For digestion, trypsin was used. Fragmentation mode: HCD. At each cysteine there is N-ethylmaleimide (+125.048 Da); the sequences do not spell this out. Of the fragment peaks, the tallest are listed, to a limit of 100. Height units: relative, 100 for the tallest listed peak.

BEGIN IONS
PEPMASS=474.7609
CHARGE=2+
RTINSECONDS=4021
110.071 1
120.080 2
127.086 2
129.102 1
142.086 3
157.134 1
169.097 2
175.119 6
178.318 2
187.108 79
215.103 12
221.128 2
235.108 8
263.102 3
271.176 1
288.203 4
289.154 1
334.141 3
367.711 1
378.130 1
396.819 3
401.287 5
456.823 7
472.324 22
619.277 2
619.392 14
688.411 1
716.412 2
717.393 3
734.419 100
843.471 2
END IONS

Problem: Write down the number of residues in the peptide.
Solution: Length: 8 residues.

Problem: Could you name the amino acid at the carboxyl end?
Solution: R (arginine).

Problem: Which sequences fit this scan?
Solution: DVDFAIIR [99%]

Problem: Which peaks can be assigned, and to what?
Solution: y1 +R at 175.119, y2 +I at 288.203, y3 +I at 401.287, y4 +A at 472.324, y5 +F at 619.392, y6 +D at 734.419, y6²⁺ at 367.711, b2 +DV at 215.103, y2-NH3 at 271.176, y6-H2O at 716.412, y6-NH3 at 717.393, a2 at 187.108, internal DF-CO at 235.108, internal DF at 263.102, internal DFA at 334.141, F immonium at 120.080

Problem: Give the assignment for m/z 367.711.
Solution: m/z: 367.711 | Ion: y6²⁺ | Description: the last 6 residues (DFAIIR), charge 2+

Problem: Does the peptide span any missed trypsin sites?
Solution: No, none.

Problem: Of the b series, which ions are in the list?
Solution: b2.

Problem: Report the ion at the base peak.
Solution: Ion y6 is the peak at m/z 734.419: the last 6 residues (DFAIIR), charge 1+.